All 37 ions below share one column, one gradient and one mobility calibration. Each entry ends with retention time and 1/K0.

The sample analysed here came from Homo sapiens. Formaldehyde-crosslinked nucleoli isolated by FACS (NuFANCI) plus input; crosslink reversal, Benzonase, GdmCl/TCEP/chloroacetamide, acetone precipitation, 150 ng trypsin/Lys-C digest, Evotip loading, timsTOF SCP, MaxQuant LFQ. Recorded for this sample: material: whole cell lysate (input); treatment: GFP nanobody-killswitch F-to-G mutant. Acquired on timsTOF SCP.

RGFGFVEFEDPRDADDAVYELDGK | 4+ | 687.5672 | 46.3 min | 0.929
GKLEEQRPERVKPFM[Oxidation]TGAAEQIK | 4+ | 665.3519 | 24.6 min | 0.913
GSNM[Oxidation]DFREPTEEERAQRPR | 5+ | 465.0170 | 17.5 min | 0.756
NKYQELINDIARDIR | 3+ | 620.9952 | 46.9 min | 0.889
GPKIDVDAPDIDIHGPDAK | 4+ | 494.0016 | 33.7 min | 0.802
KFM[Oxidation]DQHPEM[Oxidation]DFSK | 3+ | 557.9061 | 25.8 min | 0.866
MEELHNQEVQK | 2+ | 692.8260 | 13.2 min | 0.973
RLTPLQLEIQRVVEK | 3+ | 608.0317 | 41.1 min | 0.896
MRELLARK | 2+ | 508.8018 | 13.8 min | 0.859
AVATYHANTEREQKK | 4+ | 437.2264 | 10.8 min | 0.706
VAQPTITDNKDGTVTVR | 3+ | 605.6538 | 22.6 min | 0.851
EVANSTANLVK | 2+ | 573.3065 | 19.2 min | 0.888
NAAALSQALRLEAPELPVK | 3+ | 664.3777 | 46.3 min | 0.889
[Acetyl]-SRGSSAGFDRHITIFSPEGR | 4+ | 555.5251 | 33.6 min | 0.833
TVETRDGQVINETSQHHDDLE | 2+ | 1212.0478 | 19.4 min | 1.295
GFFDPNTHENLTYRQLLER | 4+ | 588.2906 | 41.1 min | 0.883
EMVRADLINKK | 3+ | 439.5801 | 19.1 min | 0.731
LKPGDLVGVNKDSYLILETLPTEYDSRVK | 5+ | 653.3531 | 50.2 min | 0.924
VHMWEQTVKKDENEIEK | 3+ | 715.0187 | 23.1 min | 0.929
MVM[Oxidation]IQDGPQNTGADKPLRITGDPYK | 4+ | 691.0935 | 34.2 min | 0.953
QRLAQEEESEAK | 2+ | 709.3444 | 11.4 min | 0.983
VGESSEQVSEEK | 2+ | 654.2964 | 11.7 min | 0.933
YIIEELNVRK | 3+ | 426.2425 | 31.3 min | 0.736
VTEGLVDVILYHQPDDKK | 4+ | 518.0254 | 42.1 min | 0.772
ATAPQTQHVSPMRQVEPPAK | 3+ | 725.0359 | 19.0 min | 0.953
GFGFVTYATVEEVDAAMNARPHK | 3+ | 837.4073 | 50.7 min | 1.045
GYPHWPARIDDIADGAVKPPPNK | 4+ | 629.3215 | 37.0 min | 0.941
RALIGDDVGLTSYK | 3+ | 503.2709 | 32.1 min | 0.823
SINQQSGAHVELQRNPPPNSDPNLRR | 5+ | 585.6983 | 19.3 min | 0.873
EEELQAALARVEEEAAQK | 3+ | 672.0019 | 45.4 min | 0.943
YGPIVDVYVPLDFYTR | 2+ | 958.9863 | 58.4 min | 1.176
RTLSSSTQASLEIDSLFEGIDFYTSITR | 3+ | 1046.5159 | 62.4 min | 1.082
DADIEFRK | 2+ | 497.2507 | 17.7 min | 0.816
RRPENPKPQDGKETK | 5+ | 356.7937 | 10.2 min | 0.689
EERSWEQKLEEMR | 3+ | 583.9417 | 30.1 min | 0.836
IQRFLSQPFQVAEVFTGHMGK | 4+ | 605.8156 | 50.7 min | 0.906
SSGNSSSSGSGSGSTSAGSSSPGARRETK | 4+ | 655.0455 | 10.5 min | 0.895